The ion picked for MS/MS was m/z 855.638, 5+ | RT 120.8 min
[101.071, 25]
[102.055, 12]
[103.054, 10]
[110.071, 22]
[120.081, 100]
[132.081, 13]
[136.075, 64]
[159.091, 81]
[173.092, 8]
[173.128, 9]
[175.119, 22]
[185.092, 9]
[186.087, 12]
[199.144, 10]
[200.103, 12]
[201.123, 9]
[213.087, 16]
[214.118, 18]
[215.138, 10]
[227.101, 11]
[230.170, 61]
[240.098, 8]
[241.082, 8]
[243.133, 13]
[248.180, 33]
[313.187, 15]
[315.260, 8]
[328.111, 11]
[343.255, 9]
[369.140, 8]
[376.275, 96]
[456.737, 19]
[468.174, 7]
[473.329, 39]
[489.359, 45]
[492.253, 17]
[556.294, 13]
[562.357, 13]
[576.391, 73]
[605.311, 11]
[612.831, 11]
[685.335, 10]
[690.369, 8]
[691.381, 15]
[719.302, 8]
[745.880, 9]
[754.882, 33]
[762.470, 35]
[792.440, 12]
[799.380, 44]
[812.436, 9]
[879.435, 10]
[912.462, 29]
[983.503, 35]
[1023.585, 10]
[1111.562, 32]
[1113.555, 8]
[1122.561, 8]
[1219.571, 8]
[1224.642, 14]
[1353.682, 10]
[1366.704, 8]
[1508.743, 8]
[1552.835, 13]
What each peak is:
120.081	immonium F
376.275	y1
159.091	immonium W
576.391	y3
136.075	immonium Y
230.170	tag ion
489.359	y2
799.380	b4
983.503	b6
762.470	y4
754.882	y12²⁺
1111.562	b7
912.462	b5
101.071	immonium Q
214.118	int. VN
213.087	int. PD
313.187	int. LAQ
1224.642	b8
556.294	b2
243.133	int. LE
200.103	int. AQ
186.087	int. GQ
102.055	immonium E
328.111	int. PDD
1023.585	y7
685.335	b3
1353.682	b9
215.138	int. LE-CO
199.144	int. VV
201.123	int. SL
173.128	int. SL-CO
745.880	y12-H2O²⁺
185.092	int. PD-CO
1508.743	y12
Rank 1: [TMT6plex]-YYENLAQLEEQFEAGQVNVVVIPDDGTGGFWSLK[TMT6plex], probable
Mods: a TMT 6/10/11-plex tag on the N-terminus and a TMT 6/10/11-plex tag on K34
Formula: C190[13C]8H295N43[15N]2O60
Explained intensity: 72%
Bonds covered: 14 of 33
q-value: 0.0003
Residues the ladder does not order: Y1-Y2, E10-I22, P23-T27, G28-F30

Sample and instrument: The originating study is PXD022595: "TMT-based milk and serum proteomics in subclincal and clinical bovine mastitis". The sample derives from Bos taurus. Naturally occurring bovine mastitis was studied by quantifying milk and serum proteome changes in healthy cows, cows with subclinical mastitis and cows with clinical mastitis. Samples from individual cows were TMT sixplex labelled together with a pooled internal standard and analysed by shotgun LC-MS/MS; these runs are the serum sets. Sample conditions: material: serum. For digestion, trypsin was used. The mass spectrometer used for acquisition was Q Exactive.